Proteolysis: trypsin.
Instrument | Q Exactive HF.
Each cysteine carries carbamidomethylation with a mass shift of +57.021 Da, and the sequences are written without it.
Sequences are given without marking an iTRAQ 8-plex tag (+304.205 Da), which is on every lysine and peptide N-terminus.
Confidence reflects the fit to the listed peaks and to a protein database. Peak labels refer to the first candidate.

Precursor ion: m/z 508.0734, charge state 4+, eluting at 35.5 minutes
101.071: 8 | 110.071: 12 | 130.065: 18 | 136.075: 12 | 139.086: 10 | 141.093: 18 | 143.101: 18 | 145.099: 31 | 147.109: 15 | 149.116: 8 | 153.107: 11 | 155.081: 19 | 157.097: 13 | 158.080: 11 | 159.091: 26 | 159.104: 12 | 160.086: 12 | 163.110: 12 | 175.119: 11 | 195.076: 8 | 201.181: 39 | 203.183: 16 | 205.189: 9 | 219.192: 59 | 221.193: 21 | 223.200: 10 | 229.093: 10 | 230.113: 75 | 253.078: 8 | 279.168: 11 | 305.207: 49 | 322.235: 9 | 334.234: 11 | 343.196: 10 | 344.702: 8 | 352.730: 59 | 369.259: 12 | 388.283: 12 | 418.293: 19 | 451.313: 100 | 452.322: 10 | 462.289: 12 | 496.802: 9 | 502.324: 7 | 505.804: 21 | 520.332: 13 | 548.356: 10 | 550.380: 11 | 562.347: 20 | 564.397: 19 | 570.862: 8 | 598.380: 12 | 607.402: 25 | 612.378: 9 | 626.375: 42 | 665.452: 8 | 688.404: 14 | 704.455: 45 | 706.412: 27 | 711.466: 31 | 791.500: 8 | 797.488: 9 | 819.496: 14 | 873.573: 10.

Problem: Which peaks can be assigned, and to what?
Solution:
  451.313 y1 +K
  564.397 y2 +L
  665.452 y3 +T
  369.259 b1 2+ +K
  462.289 b3 2+ +GE
  505.804 b4 2+ +S
  562.347 b5 2+ +L
  626.375 b6 2+ +Q
  496.802 b4-H2O 2+
  101.071 imm. Q

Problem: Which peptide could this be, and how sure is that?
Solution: KGESLQLTLK
Conf.: very strong

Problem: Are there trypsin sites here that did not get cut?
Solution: Yes, 1; the enzyme did not cut after K1.

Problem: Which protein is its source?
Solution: Oligomycin sensitivity conferral protein (C7M84_001091, A0A3R7QVW0), residues 156 to 165.